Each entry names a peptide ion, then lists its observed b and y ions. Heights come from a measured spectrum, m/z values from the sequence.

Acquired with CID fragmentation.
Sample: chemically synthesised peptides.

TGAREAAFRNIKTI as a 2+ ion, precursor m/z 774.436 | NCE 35
-----
- [658.365,100] [b12^2+]
- [744.473,38] [y6]
- [659.883,28] [y11^2+]
- [1033.615,28] [y9]
- [515.257,24] [b5]
- [537.776,24] [b10^2+]
- [1162.658,21] [y10]
- [657.331,17] [b7]
- [480.754,14] [b9^2+]
- [695.402,14] [y12^2+]
- [804.400,14] [b8]
- [386.215,10] [b4]
- [586.294,10] [b6]
- [594.318,10] [b11^2+]
- [708.889,10] [b13^2+]
- [723.912,10] [y13^2+]
- [960.501,10] [b9]
- [361.245,7] [y3]
- [588.372,7] [y5]
- [891.541,7] [y7]
- [962.578,7] [y8]
- [481.793,3] [y8^2+]
- [581.833,3] [y10^2+]
-----

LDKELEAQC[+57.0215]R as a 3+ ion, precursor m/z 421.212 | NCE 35
-----
- [574.772,100] [y9^2+]
- [534.245,91] [y4]
- [463.208,73] [y3]
- [517.258,68] [y8^2+]
- [364.695,55] [b6^2+]
- [335.150,52] [y2]
- [400.213,41] [b7^2+]
- [267.626,40] [y4^2+]
- [464.243,30] [b8^2+]
- [728.383,23] [b6]
- [229.118,18] [b2]
- [599.340,18] [b5]
- [232.108,9] [y3^2+]
- [300.174,9] [b5^2+]
- [486.256,7] [b4]
- [663.288,7] [y5]
- [799.420,7] [b7]
- [175.119,6] [y1]
- [332.148,6] [y5^2+]
- [388.690,4] [y6^2+]
- [243.632,3] [b4^2+]
- [357.213,3] [b3]
- [453.211,2] [y7^2+]
- [905.415,2] [y7]
- [544.258,1] [b9^2+]
-----

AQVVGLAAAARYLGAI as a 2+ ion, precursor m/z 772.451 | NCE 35
-----
- [706.904,100] [b15^2+]
- [671.385,46] [b14^2+]
- [642.875,32] [b13^2+]
- [1284.742,22] [b13]
- [1008.595,20] [b11]
- [1171.658,16] [b12]
- [692.409,15] [y6]
- [586.333,13] [b12^2+]
- [834.483,13] [y8]
- [905.520,13] [y9]
- [763.446,11] [y7]
- [536.308,10] [y5]
- [504.801,9] [b11^2+]
- [710.420,9] [b8]
- [852.494,8] [b10]
- [976.557,8] [y10]
- [1146.663,6] [y12]
- [568.345,5] [b6]
- [639.382,5] [b7]
- [781.457,4] [b9]
- [260.160,3] [y3]
- [373.245,3] [y4]
- [299.171,2] [b3]
- [1089.641,2] [y11]
- [1245.731,2] [y13]
- [1341.764,2] [b14]
- [398.240,1] [b4]
- [455.261,1] [b5]
- [623.369,1] [y13^2+]
- [736.933,1] [y15^2+]
- [1344.800,1] [y14]
-----

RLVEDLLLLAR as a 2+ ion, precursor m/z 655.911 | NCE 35
-----
- [698.492,100] [y6]
- [613.330,75] [b5]
- [952.583,30] [b8]
- [839.499,25] [b7]
- [813.519,23] [y7]
- [1154.714,22] [y10]
- [1136.704,21] [b10]
- [1041.630,16] [y9]
- [1065.667,15] [b9]
- [498.303,14] [b4]
- [726.414,10] [b6]
- [942.562,9] [y8]
- [521.319,6] [y9^2+]
- [585.408,5] [y5]
- [472.324,4] [y4]
- [369.261,3] [b3]
- [476.795,3] [b8^2+]
- [246.156,2] [y2]
- [359.240,2] [y3]
- [420.253,2] [b7^2+]
- [270.192,1] [b2]
- [568.856,1] [b10^2+]
-----

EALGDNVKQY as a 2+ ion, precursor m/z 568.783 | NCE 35
-----
- [438.235,100] [y3]
- [468.743,83] [y8^2+]
- [823.394,68] [y7]
- [827.426,51] [b8]
- [310.140,45] [y2]
- [955.484,41] [b9]
- [182.081,37] [y1]
- [699.331,31] [b7]
- [537.303,30] [y4]
- [651.346,25] [y5]
- [936.479,23] [y8]
- [478.246,20] [b9^2+]
- [766.373,18] [y6]
- [201.087,13] [b2]
- [414.217,11] [b8^2+]
- [486.219,11] [b5]
- [314.171,10] [b3]
- [504.261,7] [y9^2+]
- [412.201,6] [y7^2+]
- [383.690,4] [y6^2+]
- [371.193,3] [b4]
- [600.262,3] [b6]
-----

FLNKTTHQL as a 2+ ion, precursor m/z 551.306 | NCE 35
-----
- [485.759,100] [b8^2+]
- [842.452,48] [b7]
- [841.453,39] [y7]
- [421.230,34] [y7^2+]
- [599.315,23] [y5]
- [261.160,16] [b2]
- [477.772,14] [y8^2+]
- [727.410,13] [y6]
- [397.219,10] [y3]
- [498.267,8] [y4]
- [260.160,7] [y2]
- [375.203,7] [b3]
- [503.298,6] [b4]
- [604.345,6] [b5]
- [705.393,4] [b6]
- [954.537,2] [y8]
- [364.208,1] [y6^2+]
-----